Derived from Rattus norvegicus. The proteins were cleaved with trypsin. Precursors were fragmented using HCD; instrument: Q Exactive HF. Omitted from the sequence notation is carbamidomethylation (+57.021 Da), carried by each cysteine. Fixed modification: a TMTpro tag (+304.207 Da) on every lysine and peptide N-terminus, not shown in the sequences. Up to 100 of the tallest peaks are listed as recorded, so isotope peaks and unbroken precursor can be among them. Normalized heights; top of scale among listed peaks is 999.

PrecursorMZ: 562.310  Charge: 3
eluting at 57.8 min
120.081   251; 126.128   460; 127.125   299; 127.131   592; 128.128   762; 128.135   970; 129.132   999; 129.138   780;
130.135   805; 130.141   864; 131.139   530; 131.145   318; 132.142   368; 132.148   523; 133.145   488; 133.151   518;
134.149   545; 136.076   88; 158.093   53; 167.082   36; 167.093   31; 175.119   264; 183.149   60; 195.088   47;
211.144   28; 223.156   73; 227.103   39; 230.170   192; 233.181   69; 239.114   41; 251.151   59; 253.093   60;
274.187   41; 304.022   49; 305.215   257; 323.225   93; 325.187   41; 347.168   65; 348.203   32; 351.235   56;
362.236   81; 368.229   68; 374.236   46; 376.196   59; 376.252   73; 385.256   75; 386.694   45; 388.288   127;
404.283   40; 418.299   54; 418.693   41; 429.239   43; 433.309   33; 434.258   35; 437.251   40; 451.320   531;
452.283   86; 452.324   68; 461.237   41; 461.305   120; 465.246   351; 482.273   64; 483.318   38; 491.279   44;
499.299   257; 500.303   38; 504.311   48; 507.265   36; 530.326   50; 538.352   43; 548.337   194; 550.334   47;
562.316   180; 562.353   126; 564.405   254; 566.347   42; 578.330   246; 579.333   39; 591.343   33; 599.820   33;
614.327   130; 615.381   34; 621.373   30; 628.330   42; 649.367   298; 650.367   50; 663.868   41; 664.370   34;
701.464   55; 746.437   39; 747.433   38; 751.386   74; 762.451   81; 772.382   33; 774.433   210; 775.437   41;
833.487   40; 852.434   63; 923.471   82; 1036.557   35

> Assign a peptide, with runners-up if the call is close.
CLALATHDNPLR
P(correct): 0.99

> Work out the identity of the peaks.
175.119  y1
385.256  y3
499.299  y4
614.327  y5
751.386  y6
376.196  y6++
852.434  y7
923.471  y8
1036.557  y9
465.246  b1
578.330  b2
649.367  b3
762.451  b4
833.487  b5
158.093  y1-NH3
368.229  y3-NH3
482.273  y4-NH3
437.251  a1
550.334  a2
621.373  a3
325.187  NPL internal
305.215  cleaved tag
126.128  reporter ion
127.125  reporter ion
127.131  reporter ion
128.128  reporter ion
128.135  reporter ion
129.132  reporter ion
129.138  reporter ion
130.135  reporter ion
130.141  reporter ion
131.139  reporter ion
131.145  reporter ion
132.142  reporter ion
132.148  reporter ion
133.145  reporter ion
133.151  reporter ion
134.149  reporter ion
500.303  y4 isotope
579.333  b2 isotope
650.367  b3 isotope

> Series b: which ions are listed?
b1, b2, b3, b4 and b5.

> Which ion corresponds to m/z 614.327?
m/z 614.327, ion y5, the last 5 residues (DNPLR), charge 1+.

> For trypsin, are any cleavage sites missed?
No missed cleavages.

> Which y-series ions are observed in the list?
y1, y3, y4, y5, y6, y7, y8 and y9.